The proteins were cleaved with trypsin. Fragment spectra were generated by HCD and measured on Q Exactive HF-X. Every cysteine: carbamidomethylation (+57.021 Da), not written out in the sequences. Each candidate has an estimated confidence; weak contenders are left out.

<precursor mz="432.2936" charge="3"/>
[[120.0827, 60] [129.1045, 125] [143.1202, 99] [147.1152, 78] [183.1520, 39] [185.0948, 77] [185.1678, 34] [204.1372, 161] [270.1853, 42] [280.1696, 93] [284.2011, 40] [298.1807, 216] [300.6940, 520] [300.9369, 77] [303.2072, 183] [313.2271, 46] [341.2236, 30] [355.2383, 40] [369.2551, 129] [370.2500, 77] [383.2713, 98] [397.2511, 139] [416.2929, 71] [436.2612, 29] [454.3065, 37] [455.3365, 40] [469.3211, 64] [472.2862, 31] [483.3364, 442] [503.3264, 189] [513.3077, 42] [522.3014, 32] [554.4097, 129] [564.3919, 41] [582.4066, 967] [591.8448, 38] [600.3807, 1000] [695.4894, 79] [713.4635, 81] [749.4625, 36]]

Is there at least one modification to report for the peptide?
No modification to report.

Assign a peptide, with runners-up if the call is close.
{"KAIGLVLPSLVGK": "near certain"}

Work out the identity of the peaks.
y(1)-H2O = 129.1045; y(1) = 147.1152; int. PS = 185.0948; y(2) = 204.1372; int. GLV = 270.1853; int. LPS-H2O = 280.1696; int. IGL = 284.2011; int. LPS = 298.1807; y(6)++ = 300.6940; y(3) = 303.2072; b(3) = 313.2271; int. AIGL = 355.2383; b(4) = 370.2500; int. IGLV = 383.2713; int. VLPS = 397.2511; y(4) = 416.2929; y(9)-H2O++ = 454.3065; b(5) = 483.3364; y(5) = 503.3264; a(6) = 554.4097; b(6)-H2O = 564.3919; b(6) = 582.4066; y(6) = 600.3807; b(7) = 695.4894; y(7) = 713.4635